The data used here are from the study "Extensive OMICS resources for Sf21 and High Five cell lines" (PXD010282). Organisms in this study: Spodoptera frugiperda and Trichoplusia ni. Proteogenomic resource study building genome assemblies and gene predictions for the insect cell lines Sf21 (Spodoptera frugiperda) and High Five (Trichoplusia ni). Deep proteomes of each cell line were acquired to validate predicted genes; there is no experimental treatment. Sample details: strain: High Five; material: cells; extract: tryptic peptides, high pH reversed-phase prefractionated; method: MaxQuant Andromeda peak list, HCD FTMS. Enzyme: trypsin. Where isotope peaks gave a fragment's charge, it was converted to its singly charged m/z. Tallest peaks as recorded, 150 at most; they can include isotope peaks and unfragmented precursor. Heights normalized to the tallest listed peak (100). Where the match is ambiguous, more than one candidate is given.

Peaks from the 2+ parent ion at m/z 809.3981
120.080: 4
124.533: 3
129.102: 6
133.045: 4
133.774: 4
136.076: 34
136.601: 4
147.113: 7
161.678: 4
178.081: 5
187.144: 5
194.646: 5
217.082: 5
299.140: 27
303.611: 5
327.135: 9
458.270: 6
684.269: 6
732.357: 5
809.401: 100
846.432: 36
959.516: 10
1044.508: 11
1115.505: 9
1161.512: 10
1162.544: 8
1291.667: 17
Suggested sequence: YYFGQIGGNDEVKK
ID confidence: very likely
Competing matches: n/a
Calculated monoisotopic mass: 1616.7835 Da | Error: -1.1 ppm | Matched intensity: 72% | Cleavages seen: 4 of 13 | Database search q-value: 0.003 | Source protein: Uncharacterized protein LOC113493124 (LOC113493124, A0A7E5VEQ8) | Protein positions: 729-742 | Protein's organism: Trichoplusia ni
Peaks accounted for: 147.113 y1, 846.432 y8, 959.516 y9, 1291.667 y12, 327.135 b2, 129.102 y1-H2O, 299.140 a2, 809.401 precursor++, 120.080 imm(F), 136.076 imm(Y)